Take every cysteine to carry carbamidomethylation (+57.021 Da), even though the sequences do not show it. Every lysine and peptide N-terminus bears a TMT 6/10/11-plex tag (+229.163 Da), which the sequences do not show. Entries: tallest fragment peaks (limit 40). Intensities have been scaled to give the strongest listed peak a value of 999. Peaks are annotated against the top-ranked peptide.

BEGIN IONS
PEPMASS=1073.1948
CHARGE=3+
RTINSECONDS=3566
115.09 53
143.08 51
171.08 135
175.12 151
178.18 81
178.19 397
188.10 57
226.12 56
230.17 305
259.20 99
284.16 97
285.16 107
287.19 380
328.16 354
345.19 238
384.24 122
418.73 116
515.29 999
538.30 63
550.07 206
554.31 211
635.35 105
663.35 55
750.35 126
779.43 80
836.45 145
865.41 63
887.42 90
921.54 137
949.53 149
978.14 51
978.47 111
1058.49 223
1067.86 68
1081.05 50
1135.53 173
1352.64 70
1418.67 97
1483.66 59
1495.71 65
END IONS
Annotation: 515.29: y5; 287.19: b1; 328.16: y3-17; 230.17: intact tag; 345.19: y3; 1058.49: y11; 554.31: b4; 175.12: y1; 949.53: b8; 836.45: b7; 921.54: a8; 171.08: int. P(+15.99)G; 750.35: y15^2; 384.24: b2; 259.20: a1; 284.16: int. GLP(+15.99); 887.42: y9; 779.43: b6; 1352.64: y29-17^2; 226.12: int. PQ; 143.08: int. P(+15.99)G-28
Ranked matches:
#1 GPP(+15.99)GPQGLP(+15.99)GLAGTAGEP(+15.99)GRDGNP(+15.99)GSDGLP(+15.99)GR, 0.40

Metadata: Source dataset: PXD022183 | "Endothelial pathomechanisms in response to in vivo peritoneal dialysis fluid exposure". Species sampled: Homo sapiens. The peptides result from digestion with trypsin. Fragment spectra were generated by HCD and measured on Q Exactive.